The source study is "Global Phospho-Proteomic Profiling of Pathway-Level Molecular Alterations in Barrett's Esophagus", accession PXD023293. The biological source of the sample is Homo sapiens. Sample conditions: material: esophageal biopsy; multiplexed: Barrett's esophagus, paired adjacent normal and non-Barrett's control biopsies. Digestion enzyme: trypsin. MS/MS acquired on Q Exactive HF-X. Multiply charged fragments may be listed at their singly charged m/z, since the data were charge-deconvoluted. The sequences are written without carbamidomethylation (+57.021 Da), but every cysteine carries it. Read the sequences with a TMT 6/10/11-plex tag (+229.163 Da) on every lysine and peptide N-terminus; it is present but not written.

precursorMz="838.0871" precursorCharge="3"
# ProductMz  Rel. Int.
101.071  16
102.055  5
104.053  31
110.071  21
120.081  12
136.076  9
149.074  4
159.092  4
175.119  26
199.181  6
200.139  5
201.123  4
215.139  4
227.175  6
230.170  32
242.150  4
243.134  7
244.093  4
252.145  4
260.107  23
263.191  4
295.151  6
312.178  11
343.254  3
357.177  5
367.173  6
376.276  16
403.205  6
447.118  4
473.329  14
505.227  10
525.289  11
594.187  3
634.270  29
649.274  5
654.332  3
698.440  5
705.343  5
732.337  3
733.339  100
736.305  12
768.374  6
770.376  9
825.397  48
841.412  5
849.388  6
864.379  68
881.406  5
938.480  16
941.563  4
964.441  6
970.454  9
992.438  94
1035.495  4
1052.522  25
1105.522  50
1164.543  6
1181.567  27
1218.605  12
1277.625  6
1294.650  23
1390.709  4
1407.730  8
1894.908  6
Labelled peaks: 101.071 -> imm Q, 102.055 -> imm E, 104.053 -> imm M, 110.071 -> imm H, 175.119 -> y1, 199.181 -> internal-LL-CO, 215.139 -> internal-LE-CO, 227.175 -> internal-LL, 230.170 -> tag ion, 242.150 -> internal-QL, 243.134 -> internal-LE, 244.093 -> internal-EN, 260.107 -> internal-MQ, 295.151 -> y2-NH3, 312.178 -> y2, 357.177 -> internal-LEN, 505.227 -> b2, 525.289 -> y4, 634.270 -> b3, 654.332 -> y5, 705.343 -> a4, 733.339 -> b4, 768.374 -> y6, 825.397 -> y7, 864.379 -> b5, 938.480 -> y8, 964.441 -> a6, 992.438 -> b6, 1035.495 -> y9-NH3, 1052.522 -> y9, 1105.522 -> b7, 1164.543 -> y10-NH3, 1181.567 -> y10, 1218.605 -> b8, 1277.625 -> y11-NH3, 1294.650 -> y11, 1390.709 -> y12-NH3, 1407.730 -> y12
Possible sequences:
* CDEVMQLLLENLGNENVHR	0.99
Mods: only the fixed ones
Molecular formula: C102[13C]4H175N30[15N]O35S2
Theoretical neutral mass: 2511.2413 Da
Precursor error: -0.7 ppm
Intensity explained: 82%
Bond coverage: 16 of 18
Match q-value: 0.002
From protein: Importin subunit beta-1 (KPNB1, Q14974)
Position in protein: 689-707
Species: Homo sapiens
Residues whose order the peaks leave open: C1-D2, N16-V17